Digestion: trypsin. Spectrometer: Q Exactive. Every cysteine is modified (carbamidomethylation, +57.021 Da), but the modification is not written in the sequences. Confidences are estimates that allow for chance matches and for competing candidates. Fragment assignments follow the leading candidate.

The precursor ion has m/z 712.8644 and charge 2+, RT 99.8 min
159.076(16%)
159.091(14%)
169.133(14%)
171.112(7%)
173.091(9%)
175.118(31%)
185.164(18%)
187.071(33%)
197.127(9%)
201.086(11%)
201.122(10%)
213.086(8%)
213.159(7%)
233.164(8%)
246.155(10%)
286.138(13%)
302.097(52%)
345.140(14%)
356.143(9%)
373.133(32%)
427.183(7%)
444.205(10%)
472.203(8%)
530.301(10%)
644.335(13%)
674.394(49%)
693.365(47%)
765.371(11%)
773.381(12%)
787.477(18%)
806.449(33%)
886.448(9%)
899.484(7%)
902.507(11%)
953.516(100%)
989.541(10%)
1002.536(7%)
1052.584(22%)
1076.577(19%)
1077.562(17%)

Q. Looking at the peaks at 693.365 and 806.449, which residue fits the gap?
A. The distance between the peaks is 113.084, which fits the residue mass of leucine or isoleucine (L/I), 113.084.

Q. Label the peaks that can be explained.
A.
ion	m/z
y1	175.118
y2	246.155
y5	530.301
y6	693.365
y7	806.449
y8	953.516
y9	1052.584
b2	187.071
b3	302.097
b4	373.133
b5	472.203
a2	159.076
a4	345.140
a5	444.205
internal AV	171.112
internal DAV	286.138

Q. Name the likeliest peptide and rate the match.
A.
* GEDAVFIYNVAAR (prob. 99%)

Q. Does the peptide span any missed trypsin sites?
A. No, none.

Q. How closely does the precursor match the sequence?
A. Calculation gives m/z 712.8621, hence an error of +3.3 ppm.

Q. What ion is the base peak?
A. The peak at m/z 953.516 is y8: the last 8 residues (FIYNVAAR), charge 1+.

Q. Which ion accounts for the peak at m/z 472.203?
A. m/z 472.203 represents b5, namely the first 5 residues (GEDAV), charge 1+.